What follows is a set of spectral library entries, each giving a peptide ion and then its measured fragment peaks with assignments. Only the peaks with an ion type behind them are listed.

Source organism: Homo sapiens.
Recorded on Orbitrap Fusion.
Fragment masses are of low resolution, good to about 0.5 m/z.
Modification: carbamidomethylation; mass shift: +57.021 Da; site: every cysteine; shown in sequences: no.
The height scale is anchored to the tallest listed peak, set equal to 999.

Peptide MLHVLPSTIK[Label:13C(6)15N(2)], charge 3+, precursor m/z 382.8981
110.12 -> 999 = imm. H,
137.10 -> 806 = y1-H2O,
155.12 -> 631 = y1,
217.13 -> 119 = a2,
251.14 -> 406 = y2-NH3,
268.19 -> 722 = y2,
277.30 -> 164 = y5^2,
364.18 -> 273 = b3-H2O,
369.29 -> 158 = y3,
438.25 -> 61 = y4-H2O,
456.30 -> 316 = y4,
457.27 -> 79 = y4 13C,
463.30 -> 61 = b4-H2O,
481.27 -> 297 = b4,
482.21 -> 95 = b4 13C,
553.37 -> 386 = y5,
554.39 -> 112 = y5 13C,
594.28 -> 64 = b5
ID confidence: 99%

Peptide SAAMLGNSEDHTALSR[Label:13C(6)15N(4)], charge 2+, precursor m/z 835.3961
159.03 -> 302 = b2,
185.10 -> 285 = y1,
230.12 -> 921 = b3,
254.06 -> 46 = y2-H2O,
272.14 -> 133 = y2,
333.15 -> 69 = a4,
343.13 -> 391 = b4-H2O,
361.16 -> 261 = b4,
362.14 -> 56 = b4 13C,
385.28 -> 119 = y3,
386.21 -> 43 = y3 13C,
456.28 -> 181 = y4,
474.24 -> 62 = b5,
557.30 -> 136 = y5,
558.33 -> 48 = y5 13C,
570.35 -> 44 = y10^2,
598.84 -> 227 = y11^2 or b12-H2O^2,
655.42 -> 287 = y12^2,
676.36 -> 56 = y6-H2O,
694.39 -> 432 = y6,
695.36 -> 157 = y6 13C,
756.53 -> 94 = y14^2,
791.38 -> 57 = y7-H2O,
809.36 -> 136 = y7,
810.37 -> 67 = y7 13C,
938.40 -> 157 = y8,
939.33 -> 84 = y8 13C,
1025.45 -> 238 = y9,
1026.40 -> 148 = y9 13C,
1122.40 -> 67 = y10-NH3,
1139.49 -> 241 = y10,
1140.48 -> 151 = y10 13C,
1178.47 -> 116 = y11-H2O,
1179.44 -> 169 = y11-NH3,
1180.44 -> 85 = y11-NH3 13C,
1196.52 -> 999 = y11,
1197.50 -> 718 = y11 13C,
1291.60 -> 58 = y12-H2O,
1292.50 -> 59 = y12-NH3,
1293.54 -> 42 = y12-NH3 13C,
1309.56 -> 400 = y12,
1310.58 -> 288 = y12 13C,
1440.63 -> 79 = y13,
1441.60 -> 72 = y13 13C
ID confidence: 99%

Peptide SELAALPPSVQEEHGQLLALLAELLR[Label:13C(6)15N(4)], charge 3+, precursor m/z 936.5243
185.05 -> 77 = y1,
199.04 -> 28 = b2-H2O,
217.04 -> 62 = b2,
298.12 -> 36 = y2,
330.15 -> 80 = b3,
383.16 -> 29 = b4-H2O,
401.22 -> 62 = b4,
454.17 -> 87 = b5-H2O,
455.27 -> 36 = b5-H2O 13C,
472.24 -> 96 = b5,
540.32 -> 42 = y4,
567.30 -> 40 = b6-H2O,
585.35 -> 33 = b6,
724.41 -> 36 = y6,
1063.83 -> 91 = y19^2,
1112.32 -> 999 = y20^2,
1168.85 -> 46 = y21^2,
1319.72 -> 51 = y12
ID confidence: 99%

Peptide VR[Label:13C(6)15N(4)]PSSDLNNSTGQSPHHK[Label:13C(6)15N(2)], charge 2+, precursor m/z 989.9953
248.16 -> 39 = b2-H2O,
249.03 -> 243 = b2-NH3,
266.13 -> 122 = b2,
274.13 -> 138 = y2-H2O,
292.17 -> 213 = y2,
526.26 -> 126 = y4,
652.34 -> 246 = b6,
798.33 -> 70 = y7,
799.30 -> 40 = y7 13C,
844.60 -> 442 = b16^2,
899.19 -> 370 = y8,
913.21 -> 534 = b17^2,
981.13 -> 999 = p-H2O^2,
1080.36 -> 101 = b10,
1153.52 -> 57 = a11,
1181.56 -> 46 = b11,
1327.59 -> 152 = y12,
1366.52 -> 149 = b13,
1425.62 -> 98 = y13-NH3 or a14,
1435.53 -> 76 = b14-H2O,
1436.49 -> 83 = b14-NH3,
1453.57 -> 158 = b14,
1454.55 -> 176 = b14 13C,
1659.65 -> 95 = a16,
1687.69 -> 200 = b16,
1688.73 -> 174 = b16 13C,
1713.64 -> 114 = y16,
1714.67 -> 108 = y16 13C
ID confidence: 99%